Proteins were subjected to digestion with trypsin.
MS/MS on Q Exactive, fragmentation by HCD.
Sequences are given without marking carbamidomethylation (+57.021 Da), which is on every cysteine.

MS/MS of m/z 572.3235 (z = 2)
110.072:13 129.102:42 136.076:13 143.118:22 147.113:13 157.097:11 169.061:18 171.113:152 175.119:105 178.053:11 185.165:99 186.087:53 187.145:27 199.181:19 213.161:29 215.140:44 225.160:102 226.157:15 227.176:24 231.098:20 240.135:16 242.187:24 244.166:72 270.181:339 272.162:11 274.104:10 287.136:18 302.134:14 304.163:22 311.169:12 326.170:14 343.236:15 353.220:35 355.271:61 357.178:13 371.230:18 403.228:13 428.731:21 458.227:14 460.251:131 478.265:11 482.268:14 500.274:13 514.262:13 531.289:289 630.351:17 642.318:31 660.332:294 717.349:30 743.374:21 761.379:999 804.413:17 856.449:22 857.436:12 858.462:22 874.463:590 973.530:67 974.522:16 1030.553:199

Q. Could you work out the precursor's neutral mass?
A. The neutral mass is 1142.632 Da, from (m/z − 1.00728) × 2.

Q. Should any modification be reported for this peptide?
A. No modifications to list.

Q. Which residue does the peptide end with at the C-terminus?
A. That is arginine (R).

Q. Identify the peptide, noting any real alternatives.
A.
- LGVITEAGVER, 0.99

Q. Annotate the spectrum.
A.
175.119: y1
304.163: y2
403.228: y3
460.251: y4
531.289: y5
660.332: y6
761.379: y7
874.463: y8
973.530: y9
1030.553: y10
171.113: b2
270.181: b3
287.136: y2-NH3
514.262: y5-NH3
642.318: y6-H2O
743.374: y7-H2O
856.449: y8-H2O
857.436: y8-NH3
428.731: y8-H2O++
478.265: y9-H2O++
143.118: a2
242.187: a3
129.102: int GV-CO
157.097: int GV
185.165: int VI-CO
187.145: int IT-CO
213.161: int VI
215.140: int IT
231.098: int TE
302.134: int TEA
357.178: int EAGV
371.230: int GVIT